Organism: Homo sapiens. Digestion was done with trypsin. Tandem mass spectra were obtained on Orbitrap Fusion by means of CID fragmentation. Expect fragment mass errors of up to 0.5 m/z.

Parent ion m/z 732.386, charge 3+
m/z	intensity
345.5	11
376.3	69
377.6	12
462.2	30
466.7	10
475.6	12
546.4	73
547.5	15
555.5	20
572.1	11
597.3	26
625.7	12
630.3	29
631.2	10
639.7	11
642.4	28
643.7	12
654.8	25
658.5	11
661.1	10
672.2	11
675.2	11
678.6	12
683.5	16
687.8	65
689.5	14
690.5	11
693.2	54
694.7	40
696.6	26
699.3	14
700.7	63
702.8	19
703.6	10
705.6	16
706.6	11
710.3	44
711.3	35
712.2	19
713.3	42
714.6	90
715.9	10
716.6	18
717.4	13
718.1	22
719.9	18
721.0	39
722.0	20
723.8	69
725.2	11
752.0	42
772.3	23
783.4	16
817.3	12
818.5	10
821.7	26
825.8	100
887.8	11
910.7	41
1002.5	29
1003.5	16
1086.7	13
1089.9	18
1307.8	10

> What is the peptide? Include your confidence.
[TMT6plex]-ADTLTPEEC[Carbamidomethyl]QQFK[Acetyl]K[TMT6plex] - confident, 99%

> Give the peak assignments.
825.8 (b12++), 546.4 (y2+), 376.3 (y1+), 687.8 (b10++), 752.0 (b11++), 910.7 (b13++), 630.3 (b4+), 555.5 (y6++), 783.4 (y10++), 547.5 (y2+ M+1), 631.2 (b4+ M+1)

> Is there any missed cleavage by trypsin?
It has none.

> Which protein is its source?
Septin-7 (SEPTIN7, Q16181), residues 196 to 209.

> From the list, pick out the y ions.
y1, y2, y6 and y10.